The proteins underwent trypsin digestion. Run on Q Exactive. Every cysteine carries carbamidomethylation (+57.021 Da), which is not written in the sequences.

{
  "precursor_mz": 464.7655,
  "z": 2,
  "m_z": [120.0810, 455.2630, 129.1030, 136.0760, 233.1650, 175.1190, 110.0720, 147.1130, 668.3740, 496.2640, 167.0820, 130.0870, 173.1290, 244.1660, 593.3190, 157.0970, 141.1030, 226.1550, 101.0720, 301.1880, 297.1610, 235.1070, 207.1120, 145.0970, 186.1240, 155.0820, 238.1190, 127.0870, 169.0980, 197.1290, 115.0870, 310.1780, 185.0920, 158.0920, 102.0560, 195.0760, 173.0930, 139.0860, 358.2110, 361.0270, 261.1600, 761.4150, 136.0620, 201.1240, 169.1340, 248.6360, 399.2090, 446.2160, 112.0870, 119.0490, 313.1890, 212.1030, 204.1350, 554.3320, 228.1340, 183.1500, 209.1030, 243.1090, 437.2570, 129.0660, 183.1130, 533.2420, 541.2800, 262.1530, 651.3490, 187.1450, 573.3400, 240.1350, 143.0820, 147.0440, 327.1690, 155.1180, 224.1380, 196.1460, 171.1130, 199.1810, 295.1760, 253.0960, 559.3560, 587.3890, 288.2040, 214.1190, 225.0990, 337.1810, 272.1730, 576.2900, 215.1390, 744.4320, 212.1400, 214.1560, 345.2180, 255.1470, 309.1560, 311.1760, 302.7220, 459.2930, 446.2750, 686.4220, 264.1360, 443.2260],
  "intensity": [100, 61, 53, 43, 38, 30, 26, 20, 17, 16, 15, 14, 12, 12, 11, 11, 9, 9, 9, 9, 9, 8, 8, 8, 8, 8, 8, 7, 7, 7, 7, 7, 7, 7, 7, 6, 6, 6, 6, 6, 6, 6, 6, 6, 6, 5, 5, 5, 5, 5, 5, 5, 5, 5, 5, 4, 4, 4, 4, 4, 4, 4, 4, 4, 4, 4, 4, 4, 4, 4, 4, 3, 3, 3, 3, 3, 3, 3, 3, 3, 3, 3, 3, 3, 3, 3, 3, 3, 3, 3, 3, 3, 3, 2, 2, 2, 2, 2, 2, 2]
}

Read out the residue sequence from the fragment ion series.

The precursor at m/z 464.7655, charge 2+, has a neutral mass of 927.516 Da.

The y series is read from the C-terminus and starts from water plus a proton (19.018):
y1 147.1130: +128.0952 = K
y2 244.1660: +97.0530 = P
y3 301.1880: +57.0220 = G
y4 358.2110: +57.0230 = G
y5 455.2630: +97.0520 = P
y6 554.3320: +99.0690 = V
y7 668.3740: +114.0420 = N
Subtracting the last y ion from MH+: 260.15 = a gap, perhaps F + L/I

Together the steps give <gap 260.15>NVPGGPK, with each open stretch written as its mass.

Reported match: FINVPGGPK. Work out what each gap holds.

FI weighs 260.152, for the gap of 260.15.
Whole peptide: calculated 927.518 Da, measured 927.516.

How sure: confident, 99%
Marked peaks:
147.1130	y1
244.1660	y2
301.1880	y3
358.2110	y4
455.2630	y5
228.1340	y5(2+)
554.3320	y6
668.3740	y7
261.1600	b2
129.1030	y1-H2O
130.0870	y1-NH3
226.1550	y2-H2O
651.3490	y7-NH3
233.1650	a2
212.1030	internal PGG
309.1560	internal PGGP
120.0810	imm(F)